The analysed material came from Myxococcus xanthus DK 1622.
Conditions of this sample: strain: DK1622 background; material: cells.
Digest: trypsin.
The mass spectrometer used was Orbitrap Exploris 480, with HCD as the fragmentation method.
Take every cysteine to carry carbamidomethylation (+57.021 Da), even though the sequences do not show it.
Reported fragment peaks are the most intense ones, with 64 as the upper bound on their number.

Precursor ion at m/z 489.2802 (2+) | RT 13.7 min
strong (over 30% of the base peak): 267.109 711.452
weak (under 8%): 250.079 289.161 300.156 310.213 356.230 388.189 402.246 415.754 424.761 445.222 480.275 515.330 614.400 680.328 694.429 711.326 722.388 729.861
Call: EHPVLLNR (very high)
Intensity explained: 91%
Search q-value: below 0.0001
Source protein: DNA-directed RNA polymerase subunit beta' (rpoC, Q1D7U2)
Protein's organism: Myxococcus xanthus
Precursor neutral mass: 976.546 Da
Residues the ladder does not order: N7-R8
Labelled peaks:
- b2, 267.109
- y2, 289.161
- internal PVL, 310.213
- y6^2, 356.230
- y3, 402.246
- y7^2, 424.761
- b4-18, 445.222
- prec-18^2, 480.275
- y4, 515.330
- y5, 614.400
- y6-17, 694.429
- y6, 711.452